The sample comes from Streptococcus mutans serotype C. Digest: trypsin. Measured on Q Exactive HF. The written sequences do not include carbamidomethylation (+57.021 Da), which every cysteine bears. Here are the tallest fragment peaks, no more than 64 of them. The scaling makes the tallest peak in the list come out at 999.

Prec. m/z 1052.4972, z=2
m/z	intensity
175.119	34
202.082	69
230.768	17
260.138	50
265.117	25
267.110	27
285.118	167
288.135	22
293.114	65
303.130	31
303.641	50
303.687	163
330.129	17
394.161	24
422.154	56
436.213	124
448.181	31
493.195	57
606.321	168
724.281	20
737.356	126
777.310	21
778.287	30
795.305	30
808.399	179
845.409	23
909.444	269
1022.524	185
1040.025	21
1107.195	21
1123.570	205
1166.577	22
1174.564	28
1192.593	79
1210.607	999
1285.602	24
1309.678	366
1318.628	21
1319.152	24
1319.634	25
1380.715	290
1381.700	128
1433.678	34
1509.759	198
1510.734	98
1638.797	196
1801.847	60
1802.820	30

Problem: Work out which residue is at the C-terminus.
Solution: Arginine, i.e. R.

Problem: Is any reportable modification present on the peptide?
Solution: None to report.

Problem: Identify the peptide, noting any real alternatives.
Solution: NSTYEEAVSTLTAMGISSSR (0.99)

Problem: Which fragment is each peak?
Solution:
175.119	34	y1
202.082	69	b2
230.768	17	?
260.138	50	?
265.117	25	TY internal
267.110	27	?
285.118	167	b3-H2O
288.135	22	?
293.114	65	YE internal
303.130	31	b3
303.641	50	?
303.687	163	?
330.129	17	EEA internal
394.161	24	TYE internal
422.154	56	YEE internal
436.213	124	y4
448.181	31	b4-H2O
493.195	57	YEEA internal
606.321	168	y6
724.281	20	b6
737.356	126	y7
777.310	21	b7-H2O
778.287	30	b7-NH3
795.305	30	b7
808.399	179	y8
845.409	23	?
909.444	269	y9
1022.524	185	y10
1040.025	21	?
1107.195	21	?
1123.570	205	y11
1166.577	22	?
1174.564	28	?
1192.593	79	y12-H2O
1210.607	999	y12
1285.602	24	?
1309.678	366	y13
1318.628	21	?
1319.152	24	?
1319.634	25	?
1380.715	290	y14
1381.700	128	?
1433.678	34	?
1509.759	198	y15
1510.734	98	?
1638.797	196	y16
1801.847	60	y17
1802.820	30	?

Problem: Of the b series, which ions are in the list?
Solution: b2, b3, b6 and b7.

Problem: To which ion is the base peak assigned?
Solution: Assignment for m/z 1210.607: y12, i.e. the last 12 residues (STLTAMGISSSR), charge 1+.

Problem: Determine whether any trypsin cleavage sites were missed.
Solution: No missed sites.

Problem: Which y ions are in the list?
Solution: y1, y4, y6, y7, y8, y9, y10, y11, y12, y13, y14, y15, y16 and y17.